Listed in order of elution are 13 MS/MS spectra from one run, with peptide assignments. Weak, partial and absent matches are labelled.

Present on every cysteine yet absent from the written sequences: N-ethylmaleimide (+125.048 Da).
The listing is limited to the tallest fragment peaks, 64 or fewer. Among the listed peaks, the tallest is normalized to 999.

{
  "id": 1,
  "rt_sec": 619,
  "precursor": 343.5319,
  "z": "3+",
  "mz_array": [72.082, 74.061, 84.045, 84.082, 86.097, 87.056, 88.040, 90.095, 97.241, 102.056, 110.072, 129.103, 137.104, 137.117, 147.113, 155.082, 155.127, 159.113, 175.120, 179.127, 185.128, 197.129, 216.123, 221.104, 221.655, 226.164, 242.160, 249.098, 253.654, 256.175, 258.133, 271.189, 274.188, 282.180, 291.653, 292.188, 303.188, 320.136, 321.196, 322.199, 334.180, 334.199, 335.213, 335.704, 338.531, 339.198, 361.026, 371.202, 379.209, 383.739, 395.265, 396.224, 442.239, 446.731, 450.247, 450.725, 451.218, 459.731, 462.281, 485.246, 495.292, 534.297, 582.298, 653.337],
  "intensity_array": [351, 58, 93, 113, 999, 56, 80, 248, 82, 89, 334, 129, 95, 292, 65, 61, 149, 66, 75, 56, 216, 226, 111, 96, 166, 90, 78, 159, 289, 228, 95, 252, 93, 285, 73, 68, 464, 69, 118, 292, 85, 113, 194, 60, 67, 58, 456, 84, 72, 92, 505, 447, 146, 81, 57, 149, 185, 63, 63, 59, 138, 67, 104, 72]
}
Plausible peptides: {"HK[Label:13C(6)15N(2)]M[Oxidation]IVNPR[Label:13C(6)15N(4)]": "less likely"}
Precursor neutral mass: 1027.574 Da
Fragment ions:
immonium L/I 86.097
y3 396.224
immonium V 72.082
immonium H 110.072
prec-CH4SO^3 322.199
y2 282.180
y1 185.128
y4 495.292
b4 534.297
immonium N 87.056

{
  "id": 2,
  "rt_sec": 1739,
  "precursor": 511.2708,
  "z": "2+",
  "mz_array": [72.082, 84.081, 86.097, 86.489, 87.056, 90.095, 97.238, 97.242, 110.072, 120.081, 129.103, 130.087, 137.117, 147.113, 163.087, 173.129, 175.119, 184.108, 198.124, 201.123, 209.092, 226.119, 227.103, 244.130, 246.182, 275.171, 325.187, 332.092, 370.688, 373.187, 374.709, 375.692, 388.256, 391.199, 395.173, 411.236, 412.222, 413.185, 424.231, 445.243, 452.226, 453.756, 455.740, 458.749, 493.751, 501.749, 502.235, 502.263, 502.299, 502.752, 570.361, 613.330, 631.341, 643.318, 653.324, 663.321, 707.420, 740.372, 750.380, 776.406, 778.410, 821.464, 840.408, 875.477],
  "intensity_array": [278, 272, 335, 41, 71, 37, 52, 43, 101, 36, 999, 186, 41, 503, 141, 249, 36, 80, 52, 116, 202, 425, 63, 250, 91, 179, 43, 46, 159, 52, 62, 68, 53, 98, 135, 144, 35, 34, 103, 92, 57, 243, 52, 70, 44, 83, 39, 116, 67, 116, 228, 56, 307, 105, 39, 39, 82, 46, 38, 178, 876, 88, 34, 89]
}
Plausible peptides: {"DKFQ[Deamidated]NIGAK": "almost certain"}
Modified residues: deamidation on Q4 | Explained intensity: 60% | Precursor neutral mass: 1020.527 Da | Order taken from the database: G7-A8
Fragment ions:
y1-H2O 129.103
y7 778.410
y1 147.113
b2-H2O 226.119
immonium L/I 86.097
y6 631.341
immonium K-NH3 84.081
b2 244.130
y8^2 453.756
y1-NH3 130.087
y3 275.171
prec-NH3^2 502.752
y2-NH3 201.123
prec-H2O^2 502.263
b3 391.199
y8-NH3^2 445.243
immonium N 87.056
y5 502.299
b2-NH3 227.103
y4 388.256
b3-H2O 373.187
b4-H2O 502.235
immonium F 120.081

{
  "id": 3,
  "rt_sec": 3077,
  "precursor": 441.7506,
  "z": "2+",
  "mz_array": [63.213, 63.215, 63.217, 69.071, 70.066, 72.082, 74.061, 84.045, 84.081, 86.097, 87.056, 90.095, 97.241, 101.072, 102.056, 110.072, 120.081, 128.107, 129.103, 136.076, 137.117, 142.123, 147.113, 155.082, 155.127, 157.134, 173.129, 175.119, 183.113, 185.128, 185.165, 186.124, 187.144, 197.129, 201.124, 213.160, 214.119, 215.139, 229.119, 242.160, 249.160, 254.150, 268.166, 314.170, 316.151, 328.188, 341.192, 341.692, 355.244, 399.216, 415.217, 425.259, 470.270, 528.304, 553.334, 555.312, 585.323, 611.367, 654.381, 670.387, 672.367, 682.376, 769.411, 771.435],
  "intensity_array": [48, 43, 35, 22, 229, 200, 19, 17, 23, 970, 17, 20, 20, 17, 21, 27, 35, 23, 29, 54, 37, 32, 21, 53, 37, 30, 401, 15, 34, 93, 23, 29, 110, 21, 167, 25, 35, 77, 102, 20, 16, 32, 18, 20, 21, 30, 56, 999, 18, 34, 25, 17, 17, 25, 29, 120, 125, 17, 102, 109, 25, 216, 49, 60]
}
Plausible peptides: {"SIPGLTER[Label:13C(6)15N(4)]": "almost certain"}
Modified residues: a heavy SILAC label on R8 | Explained intensity: 67% | Precursor neutral mass: 881.487 Da | Order taken from the database: S1-I2
Fragment ions:
y6^2 341.692
immonium L/I 86.097
a2 173.129
immonium P 70.066
y6 682.376
b2 201.124
y5 585.323
int(LT-CO) 187.144
y1 185.128
int(LT) 215.139
int(PG) 155.082
b2-H2O 183.113
y4 528.304
y3 415.217
immonium E 102.056
int(LT-H2O) 197.129
y2 314.170
immonium T 74.061
int(IPG) 268.166
immonium E-H2O 84.045

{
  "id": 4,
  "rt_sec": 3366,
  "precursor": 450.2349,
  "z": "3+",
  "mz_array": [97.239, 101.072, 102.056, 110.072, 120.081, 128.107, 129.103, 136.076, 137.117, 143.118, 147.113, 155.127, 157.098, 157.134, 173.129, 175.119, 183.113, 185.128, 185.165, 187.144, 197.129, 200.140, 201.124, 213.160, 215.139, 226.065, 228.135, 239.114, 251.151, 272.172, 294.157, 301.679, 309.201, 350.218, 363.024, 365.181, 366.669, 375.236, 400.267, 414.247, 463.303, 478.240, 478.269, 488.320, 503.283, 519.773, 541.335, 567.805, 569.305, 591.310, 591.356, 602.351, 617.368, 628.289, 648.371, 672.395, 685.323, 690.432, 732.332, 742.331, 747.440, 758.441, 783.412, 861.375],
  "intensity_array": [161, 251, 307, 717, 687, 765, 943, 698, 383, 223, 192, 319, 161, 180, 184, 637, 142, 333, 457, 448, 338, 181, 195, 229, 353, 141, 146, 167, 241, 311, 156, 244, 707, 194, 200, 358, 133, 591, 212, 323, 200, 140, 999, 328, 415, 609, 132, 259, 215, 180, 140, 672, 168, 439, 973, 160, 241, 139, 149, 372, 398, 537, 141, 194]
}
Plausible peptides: no reliable match
Precursor neutral mass: 1347.683 Da

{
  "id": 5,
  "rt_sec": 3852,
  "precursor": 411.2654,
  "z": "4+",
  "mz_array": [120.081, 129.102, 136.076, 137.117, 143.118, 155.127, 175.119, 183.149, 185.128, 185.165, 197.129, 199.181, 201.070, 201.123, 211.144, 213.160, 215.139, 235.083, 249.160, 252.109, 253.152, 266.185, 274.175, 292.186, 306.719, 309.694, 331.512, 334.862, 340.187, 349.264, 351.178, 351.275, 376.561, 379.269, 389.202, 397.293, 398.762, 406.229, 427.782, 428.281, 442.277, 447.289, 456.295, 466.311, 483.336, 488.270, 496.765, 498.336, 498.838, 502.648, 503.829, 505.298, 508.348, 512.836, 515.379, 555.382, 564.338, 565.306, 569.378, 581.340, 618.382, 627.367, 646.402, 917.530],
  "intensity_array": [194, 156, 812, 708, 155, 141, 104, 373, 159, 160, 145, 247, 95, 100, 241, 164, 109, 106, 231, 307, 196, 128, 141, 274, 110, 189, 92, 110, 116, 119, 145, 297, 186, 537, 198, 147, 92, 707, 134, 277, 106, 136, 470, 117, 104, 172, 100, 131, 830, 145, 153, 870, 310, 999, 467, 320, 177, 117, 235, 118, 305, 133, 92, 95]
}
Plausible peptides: {"R[Label:13C(6)15N(4)]VIK[Label:13C(6)15N(2)]PLEGLLVNHK[Label:13C(6)15N(2)]": "almost certain"}
Modified residues: a heavy SILAC label on R1, a heavy SILAC label on K4 and a heavy SILAC label on K14 | Explained intensity: 63% | Precursor neutral mass: 1641.032 Da | Order taken from the database: R1-V2
Fragment ions:
b9^2 512.836
y4 505.298
y1-H2O 137.117
y3 406.229
b3 379.269
b8^2 456.295
b4 515.379
int(PL-CO) 183.149
int(NH) 252.109
y5 618.382
a3 351.275
y2 292.186
int(PL) 211.144
b10^2 569.378
b2-NH3 249.160
y3-NH3 389.202
y4^2 253.152
y5^2 309.694
y10^3 376.561
y10^2 564.338
y4-NH3 488.270
int(VI) 213.160
int(VI-CO) 185.165
b9-H2O^2 503.829
int(VNH) 351.178
y2-H2O 274.175
y1 155.127
b8-H2O^2 447.289
b7^2 427.782
b2 266.185
int(PLE) 340.187
b5^2 306.719
y8 917.530

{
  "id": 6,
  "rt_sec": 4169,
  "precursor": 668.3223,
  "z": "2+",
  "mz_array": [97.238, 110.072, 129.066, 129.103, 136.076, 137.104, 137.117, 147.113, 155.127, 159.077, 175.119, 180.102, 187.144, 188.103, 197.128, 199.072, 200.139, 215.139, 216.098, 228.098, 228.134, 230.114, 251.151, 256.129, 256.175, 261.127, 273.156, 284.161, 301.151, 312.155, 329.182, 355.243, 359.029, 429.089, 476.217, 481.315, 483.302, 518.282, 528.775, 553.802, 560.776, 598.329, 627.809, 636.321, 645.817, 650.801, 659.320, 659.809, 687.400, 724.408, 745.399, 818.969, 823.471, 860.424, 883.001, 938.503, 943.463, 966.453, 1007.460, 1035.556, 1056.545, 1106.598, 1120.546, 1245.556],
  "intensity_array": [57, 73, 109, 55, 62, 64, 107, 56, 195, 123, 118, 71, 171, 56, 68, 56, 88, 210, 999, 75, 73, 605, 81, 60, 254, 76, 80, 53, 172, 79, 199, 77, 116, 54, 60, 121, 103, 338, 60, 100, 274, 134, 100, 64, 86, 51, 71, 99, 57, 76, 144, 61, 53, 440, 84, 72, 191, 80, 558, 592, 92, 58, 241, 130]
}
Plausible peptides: {"TNIM[Oxidation]DFDQVTK[Label:13C(6)15N(2)]": "almost certain"}
Modified residues: oxidation on M4 and a heavy SILAC label on K11 | Explained intensity: 51% | Precursor neutral mass: 1334.630 Da | Order taken from the database: T1-N2
Fragment ions:
b2 216.098
y8 1007.460
y7 860.424
y9^2 560.776
y2 256.175
y9 1120.546
b3 329.182
y1 155.127
y8-CH4SO 943.463
y6 745.399
y5 598.329
y1-H2O 137.117
y4 483.302
prec-NH3^2 659.809
y9-CH4SO 1056.545
int(NI-CO) 200.139
b3-NH3 312.155
y3 355.243
int(IM[Oxidation]) 261.127
int(NI) 228.134
prec-H2O^2 659.320
prec-CH4SO^2 636.321
y9-CH4SO^2 528.775
b4 476.217
b2-NH3 199.072
a2 188.103

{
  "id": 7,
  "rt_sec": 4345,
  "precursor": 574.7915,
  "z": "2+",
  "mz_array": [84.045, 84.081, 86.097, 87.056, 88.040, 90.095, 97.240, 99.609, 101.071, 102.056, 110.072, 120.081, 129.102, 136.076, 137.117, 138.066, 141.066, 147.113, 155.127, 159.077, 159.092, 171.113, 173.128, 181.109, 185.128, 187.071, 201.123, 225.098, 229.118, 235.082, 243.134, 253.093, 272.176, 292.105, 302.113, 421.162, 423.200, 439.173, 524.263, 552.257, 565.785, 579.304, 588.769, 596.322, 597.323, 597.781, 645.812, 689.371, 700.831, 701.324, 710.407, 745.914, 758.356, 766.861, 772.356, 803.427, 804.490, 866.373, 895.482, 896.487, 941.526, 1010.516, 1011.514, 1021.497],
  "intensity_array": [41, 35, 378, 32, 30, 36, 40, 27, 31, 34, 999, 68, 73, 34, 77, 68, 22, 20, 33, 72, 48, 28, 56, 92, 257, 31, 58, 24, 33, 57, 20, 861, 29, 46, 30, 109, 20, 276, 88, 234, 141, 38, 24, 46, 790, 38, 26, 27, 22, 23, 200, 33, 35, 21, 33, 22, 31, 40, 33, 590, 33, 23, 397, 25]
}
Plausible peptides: {"HDWIPLSDR[Label:13C(6)15N(4)]": "almost certain"}
Modified residues: a heavy SILAC label on R9 | Explained intensity: 78% | Precursor neutral mass: 1147.568 Da | Order taken from the database: P5-D8
Fragment ions:
immonium H 110.072
b2 253.093
y5 597.323
y7 896.487
y8 1011.514
immonium L/I 86.097
b3 439.173
y1 185.128
b4 552.257
y6 710.407
prec-H2O^2 565.785
b3-H2O 421.162
a4 524.263
int(LS) 201.123
b2-H2O 235.082
int(LS-CO) 173.128
immonium W 159.092
immonium D 88.040
int(DW) 302.113
a2 225.098

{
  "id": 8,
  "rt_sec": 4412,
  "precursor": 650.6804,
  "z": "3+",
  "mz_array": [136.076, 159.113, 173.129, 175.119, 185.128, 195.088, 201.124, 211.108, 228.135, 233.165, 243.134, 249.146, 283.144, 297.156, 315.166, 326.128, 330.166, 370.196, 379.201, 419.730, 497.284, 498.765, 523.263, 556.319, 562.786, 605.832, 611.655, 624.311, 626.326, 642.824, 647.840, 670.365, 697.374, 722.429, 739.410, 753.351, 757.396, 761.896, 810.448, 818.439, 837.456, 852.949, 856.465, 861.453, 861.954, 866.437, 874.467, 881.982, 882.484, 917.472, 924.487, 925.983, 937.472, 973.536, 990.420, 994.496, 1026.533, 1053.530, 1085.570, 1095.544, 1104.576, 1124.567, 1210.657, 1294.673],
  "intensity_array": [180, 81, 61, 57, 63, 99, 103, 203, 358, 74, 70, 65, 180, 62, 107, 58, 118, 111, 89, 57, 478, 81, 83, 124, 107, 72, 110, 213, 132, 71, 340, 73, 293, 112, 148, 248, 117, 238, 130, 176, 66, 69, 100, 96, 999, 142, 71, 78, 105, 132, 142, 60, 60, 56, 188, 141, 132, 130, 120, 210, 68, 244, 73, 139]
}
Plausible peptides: {"VQSLEVGIAESDASAATR[Label:13C(6)15N(4)]K[Label:13C(6)15N(2)]": "almost certain"}
Modified residues: a heavy SILAC label on R18 and a heavy SILAC label on K19 | Explained intensity: 48% | Precursor neutral mass: 1949.019 Da | Order taken from the database: G7-I8, A13-K19
Fragment ions:
y17^2 861.954
b2 228.135
y13^2 647.840
y14^2 697.374
y11 1124.567
y15^2 761.896
b2-NH3 211.108
y16^2 818.439
y9 924.487
y13 1294.673
y18-NH3^2 917.472
y10 1053.530
int(SLE) 330.166
y7 722.429
y11^2 562.786
b3 315.166
int(SL) 201.124
int(LE) 243.134
y17-H2O^2 852.949
y8 837.456
int(IA) 185.128
b3-H2O 297.156
int(SL-CO) 173.129
y18^2 925.983

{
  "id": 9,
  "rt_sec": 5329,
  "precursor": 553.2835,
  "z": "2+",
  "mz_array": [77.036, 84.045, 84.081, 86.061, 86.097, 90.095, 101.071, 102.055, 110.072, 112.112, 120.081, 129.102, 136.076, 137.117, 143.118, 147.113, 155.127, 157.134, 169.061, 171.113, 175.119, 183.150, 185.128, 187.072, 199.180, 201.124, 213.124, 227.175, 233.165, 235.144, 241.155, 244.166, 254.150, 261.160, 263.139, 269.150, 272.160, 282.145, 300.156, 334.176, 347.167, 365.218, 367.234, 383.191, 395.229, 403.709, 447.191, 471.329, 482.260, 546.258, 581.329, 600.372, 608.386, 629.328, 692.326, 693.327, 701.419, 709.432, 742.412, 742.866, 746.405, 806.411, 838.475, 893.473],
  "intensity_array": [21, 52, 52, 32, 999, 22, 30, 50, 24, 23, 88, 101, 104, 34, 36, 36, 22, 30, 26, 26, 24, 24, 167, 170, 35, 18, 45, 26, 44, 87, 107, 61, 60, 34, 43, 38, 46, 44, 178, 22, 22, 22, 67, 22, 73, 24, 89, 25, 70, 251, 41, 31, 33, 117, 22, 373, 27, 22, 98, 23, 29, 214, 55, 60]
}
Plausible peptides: {"EGILFVM[Oxidation]DR[Label:13C(6)15N(4)]": "almost certain"}
Modified residues: oxidation on M7 and a heavy SILAC label on R9 | Explained intensity: 69% | Precursor neutral mass: 1104.552 Da | Order taken from the database: E1-G2
Fragment ions:
immonium L/I 86.097
y5 693.327
y4 546.258
b7 806.411
b3 300.156
b2 187.072
y1 185.128
y5-CH4SO 629.328
y6-CH4SO 742.412
y3 447.191
immonium F 120.081
b4-H2O 395.229
y4-CH4SO 482.260
immonium E-H2O 84.045
a1 102.055
a3 272.160
int(LF-CO) 233.165
b3-H2O 282.145
int(GI-CO) 143.118
int(IL-CO) 199.180
int(LF) 261.160
b2-H2O 169.061
int(GI) 171.113
int(IL) 227.175
y6^2 403.709
y3-CH4SO 383.191
y5^2 347.167

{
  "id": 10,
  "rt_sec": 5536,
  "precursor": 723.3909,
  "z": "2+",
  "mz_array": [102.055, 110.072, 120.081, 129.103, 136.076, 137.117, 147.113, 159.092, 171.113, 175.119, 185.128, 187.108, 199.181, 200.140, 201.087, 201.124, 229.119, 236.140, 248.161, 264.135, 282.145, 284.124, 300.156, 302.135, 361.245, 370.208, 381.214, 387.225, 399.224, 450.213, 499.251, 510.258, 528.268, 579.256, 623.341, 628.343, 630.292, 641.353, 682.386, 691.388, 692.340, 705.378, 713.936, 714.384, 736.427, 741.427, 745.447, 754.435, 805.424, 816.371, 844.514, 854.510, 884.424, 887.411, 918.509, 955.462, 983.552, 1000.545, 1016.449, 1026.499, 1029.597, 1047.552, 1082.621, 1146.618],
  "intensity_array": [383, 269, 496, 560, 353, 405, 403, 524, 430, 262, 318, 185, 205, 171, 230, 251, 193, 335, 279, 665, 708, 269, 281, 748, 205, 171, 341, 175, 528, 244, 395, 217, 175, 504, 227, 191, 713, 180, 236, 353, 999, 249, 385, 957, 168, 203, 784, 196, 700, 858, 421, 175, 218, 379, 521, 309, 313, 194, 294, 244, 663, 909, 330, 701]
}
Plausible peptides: {"[Acetyl]-EKVELILEQM[Oxidation]R": "highly likely"}
Modified residues: acetylation on the N-terminus and oxidation on M10 | Explained intensity: 43% | Precursor neutral mass: 1444.767 Da | Order taken from the database: E1-K2, Q9-M10
Fragment ions:
y5 692.340
prec-H2O^2 714.384
y8 1047.552
b2-H2O 282.145
y9 1146.618
y6 805.424
b3 399.224
y7 918.509
y4 579.256
immonium E 102.055
prec-CH4SO^2 691.388
b3-H2O 381.214
y9-CH4SO 1082.621
y8-CH4SO 983.552
b2 300.156
y1 175.119
y3 450.213
b5-H2O 623.341
b4-H2O 510.258
y6-CH4SO 741.427
b6 754.435
y5-CH4SO 628.343
b5 641.353
b4 528.268
y7-CH4SO 854.510
b6-H2O 736.427

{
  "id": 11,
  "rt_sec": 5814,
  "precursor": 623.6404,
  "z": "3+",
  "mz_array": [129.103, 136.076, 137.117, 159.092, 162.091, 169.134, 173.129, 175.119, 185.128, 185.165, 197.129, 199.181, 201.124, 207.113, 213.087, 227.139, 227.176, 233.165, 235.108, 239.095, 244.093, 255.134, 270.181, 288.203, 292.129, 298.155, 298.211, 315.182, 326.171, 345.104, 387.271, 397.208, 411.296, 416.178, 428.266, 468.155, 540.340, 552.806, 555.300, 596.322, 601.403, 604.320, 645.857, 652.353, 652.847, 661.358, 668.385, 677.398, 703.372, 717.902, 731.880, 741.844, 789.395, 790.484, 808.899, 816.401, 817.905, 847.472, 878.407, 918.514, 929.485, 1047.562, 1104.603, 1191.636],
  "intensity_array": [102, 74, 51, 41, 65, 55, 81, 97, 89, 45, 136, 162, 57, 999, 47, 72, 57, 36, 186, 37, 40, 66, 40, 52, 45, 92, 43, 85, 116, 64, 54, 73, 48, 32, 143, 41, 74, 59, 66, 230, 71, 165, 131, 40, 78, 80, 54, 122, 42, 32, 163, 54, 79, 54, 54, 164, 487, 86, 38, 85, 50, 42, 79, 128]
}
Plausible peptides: {"SFGDGDVSGEQLHEILR[Label:13C(6)15N(4)]": "almost certain"}
Modified residues: a heavy SILAC label on R17 | Explained intensity: 54% | Precursor neutral mass: 1867.899 Da | Order taken from the database: S1-F2, G9-Q11
Fragment ions:
a2 207.113
y15^2 817.905
y10^2 596.322
b2 235.108
y13^2 731.880
int(IL-CO) 199.181
y11^2 645.857
y10 1191.636
y5 677.398
y1 185.128
y9 1104.603
y14^2 789.395
y4 540.340
int(GDGD) 345.104
y9^2 552.806
int(IL) 227.176
y15-H2O^2 808.899
y6 790.484
y3 411.296
b3 292.129
y2 298.211
y12^2 703.372

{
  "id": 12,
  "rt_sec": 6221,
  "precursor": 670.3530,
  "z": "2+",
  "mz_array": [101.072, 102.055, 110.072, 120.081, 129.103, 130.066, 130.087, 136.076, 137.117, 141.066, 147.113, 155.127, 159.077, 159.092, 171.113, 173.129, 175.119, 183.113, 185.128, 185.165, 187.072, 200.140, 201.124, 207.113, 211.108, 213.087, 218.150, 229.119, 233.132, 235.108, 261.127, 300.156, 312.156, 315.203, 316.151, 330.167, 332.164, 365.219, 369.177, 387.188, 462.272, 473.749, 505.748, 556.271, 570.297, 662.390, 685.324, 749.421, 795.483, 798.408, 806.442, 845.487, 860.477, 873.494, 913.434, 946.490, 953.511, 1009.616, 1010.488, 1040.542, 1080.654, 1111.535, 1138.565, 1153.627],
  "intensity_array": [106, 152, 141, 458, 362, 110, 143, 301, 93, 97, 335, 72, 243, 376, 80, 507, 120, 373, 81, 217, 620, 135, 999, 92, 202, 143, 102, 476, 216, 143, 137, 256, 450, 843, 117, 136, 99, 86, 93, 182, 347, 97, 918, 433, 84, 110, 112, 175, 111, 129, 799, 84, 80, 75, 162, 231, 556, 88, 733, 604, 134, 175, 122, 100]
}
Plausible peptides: {"GQ[Deamidated]LSFGSTVFPAK": "almost certain"}
Modified residues: deamidation on Q2 | Explained intensity: 51% | Precursor neutral mass: 1338.691 Da | Order taken from the database: G1-Q2, T8-V9
Fragment ions:
y2-NH3 201.124
y3 315.203
y8 806.442
b2 187.072
y10 1040.542
y9 953.511
immonium F 120.081
int(Q[Deamidated]LS-H2O) 312.156
y1-H2O 129.103
y4 462.272
y1 147.113
b3 300.156
a2 159.077
b4 387.188
y7 749.421
y1-NH3 130.087
int(SF) 235.108
int(Q[Deamidated]LS) 330.167
y2-H2O 200.140
y6 662.390
y2 218.150
y11 1153.627
b4-H2O 369.177
int(SF-CO) 207.113

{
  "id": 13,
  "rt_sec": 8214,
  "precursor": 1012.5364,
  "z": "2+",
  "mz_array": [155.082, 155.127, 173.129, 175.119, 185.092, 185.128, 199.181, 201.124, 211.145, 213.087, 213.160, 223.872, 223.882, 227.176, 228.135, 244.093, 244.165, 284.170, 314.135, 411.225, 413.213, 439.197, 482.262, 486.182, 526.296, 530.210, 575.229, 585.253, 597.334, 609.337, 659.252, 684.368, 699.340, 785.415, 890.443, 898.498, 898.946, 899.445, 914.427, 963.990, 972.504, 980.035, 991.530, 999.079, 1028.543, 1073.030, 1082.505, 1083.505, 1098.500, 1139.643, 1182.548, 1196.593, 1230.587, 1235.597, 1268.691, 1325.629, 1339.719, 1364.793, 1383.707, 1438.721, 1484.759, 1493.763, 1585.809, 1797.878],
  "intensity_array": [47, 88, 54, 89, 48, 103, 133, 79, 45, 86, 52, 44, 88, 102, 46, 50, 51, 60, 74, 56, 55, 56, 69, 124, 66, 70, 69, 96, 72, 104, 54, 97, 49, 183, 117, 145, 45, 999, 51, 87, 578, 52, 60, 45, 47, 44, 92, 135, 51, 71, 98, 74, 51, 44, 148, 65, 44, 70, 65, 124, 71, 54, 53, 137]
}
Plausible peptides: {"LLPDTTDEQLLTSALEEK[Label:13C(6)15N(2)]": "almost certain"}
Modified residues: a heavy SILAC label on K18 | Explained intensity: 50% | Precursor neutral mass: 2023.058 Da | Order taken from the database: P3-D4, Q9-L10
Fragment ions:
y16^2 899.445
y7 785.415
y11 1268.691
y8 898.498
y16 1797.878
a2 199.181
y16-H2O^2 890.443
int(AL) 185.128
b2 227.176
y6 684.368
y1 155.127
int(PD) 213.087
int(PDT) 314.135
y5 597.334
y10 1139.643
y13 1484.759
int(PDTTD) 530.210
y4 526.296
y12 1383.707
y2 284.170
y3 413.213
int(PDTTDE) 659.252
y14 1585.809
int(PD-CO) 185.092
int(LP) 211.145

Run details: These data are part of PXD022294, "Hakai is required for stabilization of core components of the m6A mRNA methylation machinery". Organism: Drosophila melanogaster. Sample conditions: strain: S2R+; material: cells; silac mix: Hakai knockdown (heavy) vs lacZ control knockdown (light), forward. Enzyme: trypsin. The mass spectrometer used was Q Exactive Plus, with HCD as the fragmentation method.